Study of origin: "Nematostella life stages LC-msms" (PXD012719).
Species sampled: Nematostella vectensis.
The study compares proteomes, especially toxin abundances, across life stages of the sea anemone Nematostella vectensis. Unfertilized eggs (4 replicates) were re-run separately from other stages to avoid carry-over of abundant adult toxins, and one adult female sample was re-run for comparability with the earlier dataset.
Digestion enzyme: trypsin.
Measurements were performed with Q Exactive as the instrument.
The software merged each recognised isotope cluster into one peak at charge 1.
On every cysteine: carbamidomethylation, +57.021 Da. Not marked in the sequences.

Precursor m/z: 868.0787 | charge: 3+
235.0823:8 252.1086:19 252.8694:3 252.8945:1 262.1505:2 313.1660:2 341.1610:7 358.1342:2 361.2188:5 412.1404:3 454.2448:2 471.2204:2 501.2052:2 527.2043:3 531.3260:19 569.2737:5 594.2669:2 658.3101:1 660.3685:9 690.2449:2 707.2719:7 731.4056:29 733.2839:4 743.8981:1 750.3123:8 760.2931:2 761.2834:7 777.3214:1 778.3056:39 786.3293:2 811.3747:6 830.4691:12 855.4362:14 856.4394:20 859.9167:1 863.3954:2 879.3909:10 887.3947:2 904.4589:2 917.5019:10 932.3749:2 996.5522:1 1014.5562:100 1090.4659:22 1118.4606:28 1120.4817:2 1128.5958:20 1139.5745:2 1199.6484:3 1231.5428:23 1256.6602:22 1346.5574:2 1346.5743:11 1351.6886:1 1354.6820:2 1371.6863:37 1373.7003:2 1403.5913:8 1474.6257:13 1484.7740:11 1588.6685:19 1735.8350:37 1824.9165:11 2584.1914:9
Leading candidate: NHCGTHAPGWLN(+0.98)GANPSVAEGIVSR [very high]
Chemical formula: C110H168N36O36S
Calculated monoisotopic mass: 2601.2143 Da
Cleavages seen: 19 of 24
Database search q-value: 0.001
Protein: UMOD/GP2/OIT3-like D8C domain-containing protein (NEMVEDRAFT_v1g242253, A7S1S9)
Order taken from the database: N1-H2, T5-H6, P8-G9, G21-I22, S24-R25
Matched peaks:
y2: 262.1505
y3: 361.2188
y5: 531.3260
y6: 660.3685
y7: 731.4056
y8: 830.4691
y9: 917.5019
y10: 1014.5562
y11: 1128.5958
y12: 1199.6484
y13: 1256.6602
y14: 1371.6863
y15: 1484.7740
y18: 1824.9165
b2: 252.1086
b3: 412.1404
b4(2+): 235.0823
b6: 707.2719
b7: 778.3056
b9: 932.3749
b10: 1118.4606
b11: 1231.5428
b12: 1346.5743
b13: 1403.5913
b14: 1474.6257
b15: 1588.6685
y10-H2O: 996.5522
y17-H2O(2+): 855.4362
y18-NH3(2+): 904.4589
b6-NH3: 690.2449
b7-H2O: 760.2931
b7-NH3: 761.2834
b15-NH3(2+): 786.3293
a7: 750.3123
a10: 1090.4659
int PGW: 341.1610
int N(+0.98)GAN: 358.1342
int PGWL: 454.2448
int PGWLN(+0.98): 569.2737